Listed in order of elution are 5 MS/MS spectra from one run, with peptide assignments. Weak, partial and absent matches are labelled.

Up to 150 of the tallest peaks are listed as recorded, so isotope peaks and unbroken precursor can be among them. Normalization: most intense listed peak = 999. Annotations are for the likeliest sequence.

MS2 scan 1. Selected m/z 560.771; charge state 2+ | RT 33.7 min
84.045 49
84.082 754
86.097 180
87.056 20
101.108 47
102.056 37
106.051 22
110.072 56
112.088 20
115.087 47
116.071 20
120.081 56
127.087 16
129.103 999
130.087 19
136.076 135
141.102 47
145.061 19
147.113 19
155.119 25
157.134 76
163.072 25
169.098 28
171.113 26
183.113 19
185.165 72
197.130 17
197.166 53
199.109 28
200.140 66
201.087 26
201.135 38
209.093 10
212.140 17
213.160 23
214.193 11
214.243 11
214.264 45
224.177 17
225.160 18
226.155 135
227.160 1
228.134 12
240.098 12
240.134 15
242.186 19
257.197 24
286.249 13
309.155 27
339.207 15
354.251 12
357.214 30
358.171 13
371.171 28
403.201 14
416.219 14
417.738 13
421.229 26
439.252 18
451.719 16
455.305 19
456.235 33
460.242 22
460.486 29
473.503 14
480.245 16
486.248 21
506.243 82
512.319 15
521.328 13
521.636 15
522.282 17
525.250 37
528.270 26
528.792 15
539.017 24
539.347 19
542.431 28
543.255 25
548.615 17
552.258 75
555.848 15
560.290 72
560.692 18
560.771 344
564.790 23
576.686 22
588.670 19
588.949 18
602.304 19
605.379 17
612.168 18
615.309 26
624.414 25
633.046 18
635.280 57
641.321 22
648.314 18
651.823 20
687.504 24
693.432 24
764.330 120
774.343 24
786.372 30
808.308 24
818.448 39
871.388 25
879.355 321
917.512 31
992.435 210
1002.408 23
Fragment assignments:
| m/z | ion |
|---|---|
| 84.045 | imm E-H2O |
| 84.082 | imm K-NH3 |
| 86.097 | imm L/I |
| 101.108 | a1+ |
| 102.056 | imm E |
| 112.088 | imm R-NH3 |
| 201.087 | y2-H2O+ |
| 214.193 | a2+ |
| 224.177 | b2-H2O+ |
| 225.160 | b2-NH3+ |
| 242.186 | b2+ |
| 339.207 | b3-H2O+ |
| 357.214 | b3+ |
| 358.171 | y3-NH3+ |
| 451.719 | b7++ |
| 486.248 | b4+ |
| 506.243 | y4+ |
| 552.258 | precursor-NH3++ |
| 560.771 | precursor++ |
| 615.309 | b5+ |
| 635.280 | y5+ |
| 764.330 | y6+ |
| 879.355 | y7+ |
| 992.435 | y8+ |
Proposed peptide: KLDEEMREA
How sure: 0.98

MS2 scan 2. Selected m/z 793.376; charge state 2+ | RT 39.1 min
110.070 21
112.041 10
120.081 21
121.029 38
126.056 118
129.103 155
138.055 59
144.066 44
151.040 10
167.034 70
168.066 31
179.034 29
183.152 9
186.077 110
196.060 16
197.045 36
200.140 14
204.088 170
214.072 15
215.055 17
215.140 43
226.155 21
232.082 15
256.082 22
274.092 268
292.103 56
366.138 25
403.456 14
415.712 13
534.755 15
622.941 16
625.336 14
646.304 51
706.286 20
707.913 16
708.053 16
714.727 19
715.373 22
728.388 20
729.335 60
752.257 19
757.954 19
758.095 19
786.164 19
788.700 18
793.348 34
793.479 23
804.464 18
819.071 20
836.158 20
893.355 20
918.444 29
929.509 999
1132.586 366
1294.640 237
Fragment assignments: none made
Proposed peptide: unidentified

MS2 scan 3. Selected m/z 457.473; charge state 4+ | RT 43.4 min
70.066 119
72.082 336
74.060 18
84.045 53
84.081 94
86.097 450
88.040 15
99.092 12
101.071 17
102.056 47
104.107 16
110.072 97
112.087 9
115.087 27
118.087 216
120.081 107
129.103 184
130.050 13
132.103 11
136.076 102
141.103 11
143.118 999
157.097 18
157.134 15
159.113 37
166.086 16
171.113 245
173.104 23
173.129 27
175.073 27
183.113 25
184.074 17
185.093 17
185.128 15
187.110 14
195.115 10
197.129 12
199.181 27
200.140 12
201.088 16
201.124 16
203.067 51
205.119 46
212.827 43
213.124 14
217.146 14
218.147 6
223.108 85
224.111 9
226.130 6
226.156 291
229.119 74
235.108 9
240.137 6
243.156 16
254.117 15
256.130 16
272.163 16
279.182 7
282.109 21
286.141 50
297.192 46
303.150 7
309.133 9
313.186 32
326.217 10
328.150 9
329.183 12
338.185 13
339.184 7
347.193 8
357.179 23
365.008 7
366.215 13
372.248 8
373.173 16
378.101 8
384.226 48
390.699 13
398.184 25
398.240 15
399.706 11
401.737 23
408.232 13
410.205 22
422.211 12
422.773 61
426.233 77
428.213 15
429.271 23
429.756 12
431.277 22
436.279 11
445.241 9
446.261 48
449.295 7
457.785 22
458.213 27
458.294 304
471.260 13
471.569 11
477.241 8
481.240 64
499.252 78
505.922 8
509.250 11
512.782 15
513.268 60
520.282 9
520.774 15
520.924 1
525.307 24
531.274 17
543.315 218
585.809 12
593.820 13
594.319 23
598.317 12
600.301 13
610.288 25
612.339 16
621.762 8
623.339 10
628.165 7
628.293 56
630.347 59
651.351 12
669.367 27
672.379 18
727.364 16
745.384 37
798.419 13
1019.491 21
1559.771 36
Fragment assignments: none made
Proposed peptide: unidentified

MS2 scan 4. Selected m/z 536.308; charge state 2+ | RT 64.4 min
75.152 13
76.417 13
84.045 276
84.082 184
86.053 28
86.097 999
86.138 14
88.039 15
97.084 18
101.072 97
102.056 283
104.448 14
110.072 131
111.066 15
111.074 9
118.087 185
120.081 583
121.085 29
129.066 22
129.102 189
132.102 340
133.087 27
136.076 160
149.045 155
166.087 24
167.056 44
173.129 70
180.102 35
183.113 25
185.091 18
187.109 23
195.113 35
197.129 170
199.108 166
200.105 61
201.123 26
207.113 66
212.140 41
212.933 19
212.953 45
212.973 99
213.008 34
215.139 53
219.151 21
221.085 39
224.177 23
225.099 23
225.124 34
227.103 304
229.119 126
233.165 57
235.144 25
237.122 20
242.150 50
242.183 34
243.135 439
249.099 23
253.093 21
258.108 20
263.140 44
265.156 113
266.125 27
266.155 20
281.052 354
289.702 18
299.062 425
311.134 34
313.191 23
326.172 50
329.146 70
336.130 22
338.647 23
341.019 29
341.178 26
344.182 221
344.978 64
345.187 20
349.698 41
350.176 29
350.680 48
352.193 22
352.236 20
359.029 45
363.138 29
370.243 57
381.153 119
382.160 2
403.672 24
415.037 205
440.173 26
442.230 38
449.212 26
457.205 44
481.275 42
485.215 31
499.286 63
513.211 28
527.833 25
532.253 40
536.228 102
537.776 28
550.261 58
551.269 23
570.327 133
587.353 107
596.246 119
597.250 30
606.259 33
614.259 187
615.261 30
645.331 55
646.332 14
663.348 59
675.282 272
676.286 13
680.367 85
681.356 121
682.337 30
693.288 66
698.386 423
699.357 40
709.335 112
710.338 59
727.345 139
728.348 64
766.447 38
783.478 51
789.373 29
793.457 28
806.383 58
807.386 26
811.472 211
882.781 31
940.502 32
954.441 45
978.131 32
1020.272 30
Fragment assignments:
| m/z | ion |
|---|---|
| 84.045 | imm E-H2O |
| 84.082 | imm K-NH3 |
| 86.097 | imm L/I |
| 101.072 | imm Q |
| 102.056 | imm E |
| 132.102 | y1+ |
| 224.177 | b2-H2O+ |
| 242.183 | b2+ |
| 243.135 | y2-H2O+ |
| 311.134 | int QEA-H2O |
| 329.146 | int QEA |
| 341.178 | b6-NH3++ |
| 349.698 | b6++ |
| 352.236 | b3-H2O+ |
| 370.243 | b3+ |
| 442.230 | int LQEA |
| 457.205 | int QEAQ |
| 481.275 | b4-H2O+ |
| 499.286 | b4+ |
| 570.327 | b5+ |
| 680.367 | b6-H2O+ |
| 681.356 | b6-NH3+ |
| 698.386 | b6+ |
| 783.478 | a7+ |
| 793.457 | b7-H2O+ |
| 811.472 | b7+ |
| 940.502 | b8+ |
Proposed peptide: KLQEAQLEL
How sure: 0.95

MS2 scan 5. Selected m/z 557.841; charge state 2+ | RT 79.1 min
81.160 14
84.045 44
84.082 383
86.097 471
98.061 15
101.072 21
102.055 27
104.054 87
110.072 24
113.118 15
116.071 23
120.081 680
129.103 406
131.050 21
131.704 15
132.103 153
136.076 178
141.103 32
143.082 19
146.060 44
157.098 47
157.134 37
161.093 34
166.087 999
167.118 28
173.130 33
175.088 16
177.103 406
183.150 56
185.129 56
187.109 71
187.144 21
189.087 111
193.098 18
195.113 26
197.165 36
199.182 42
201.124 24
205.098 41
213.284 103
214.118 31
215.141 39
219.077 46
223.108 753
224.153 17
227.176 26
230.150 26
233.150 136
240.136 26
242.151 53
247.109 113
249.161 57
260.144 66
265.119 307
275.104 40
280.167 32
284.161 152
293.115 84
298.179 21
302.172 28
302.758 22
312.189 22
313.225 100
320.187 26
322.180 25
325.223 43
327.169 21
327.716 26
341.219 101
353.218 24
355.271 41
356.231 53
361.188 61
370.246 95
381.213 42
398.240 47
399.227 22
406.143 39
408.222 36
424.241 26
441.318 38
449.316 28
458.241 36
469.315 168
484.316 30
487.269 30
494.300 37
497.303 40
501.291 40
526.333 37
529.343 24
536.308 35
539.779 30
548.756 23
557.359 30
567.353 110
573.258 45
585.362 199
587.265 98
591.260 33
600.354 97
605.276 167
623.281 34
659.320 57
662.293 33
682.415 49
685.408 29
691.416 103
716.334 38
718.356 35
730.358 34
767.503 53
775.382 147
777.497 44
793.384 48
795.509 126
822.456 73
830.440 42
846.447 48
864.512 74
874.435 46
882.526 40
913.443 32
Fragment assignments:
| m/z | ion |
|---|---|
| 84.045 | imm E-H2O |
| 84.082 | imm K-NH3 |
| 86.097 | imm L/I |
| 102.055 | imm E |
| 132.103 | y1+ |
| 187.144 | a2+ |
| 215.141 | b2+ |
| 233.150 | y2+ |
| 302.172 | y3-H2O+ |
| 320.187 | y3+ |
| 567.353 | b5-H2O+ |
| 585.362 | b5+ |
| 682.415 | b6+ |
| 767.503 | a7+ |
| 777.497 | b7-H2O+ |
| 795.509 | b7+ |
| 864.512 | b8-H2O+ |
| 882.526 | b8+ |
Proposed peptide: TLELKPLSTL
How sure: 0.75

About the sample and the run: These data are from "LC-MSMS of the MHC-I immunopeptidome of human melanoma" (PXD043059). The sample was taken from Homo sapiens. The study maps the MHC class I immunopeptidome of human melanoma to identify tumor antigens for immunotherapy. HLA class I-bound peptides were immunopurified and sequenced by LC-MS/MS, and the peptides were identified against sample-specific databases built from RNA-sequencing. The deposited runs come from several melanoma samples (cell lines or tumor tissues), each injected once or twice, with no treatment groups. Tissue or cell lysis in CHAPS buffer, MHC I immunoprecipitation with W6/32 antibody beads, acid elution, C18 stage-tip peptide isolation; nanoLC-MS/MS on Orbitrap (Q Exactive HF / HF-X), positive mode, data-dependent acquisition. Conditions of this sample: extract: MHC class I immunoprecipitated peptides. The workflow contained no protease digestion step.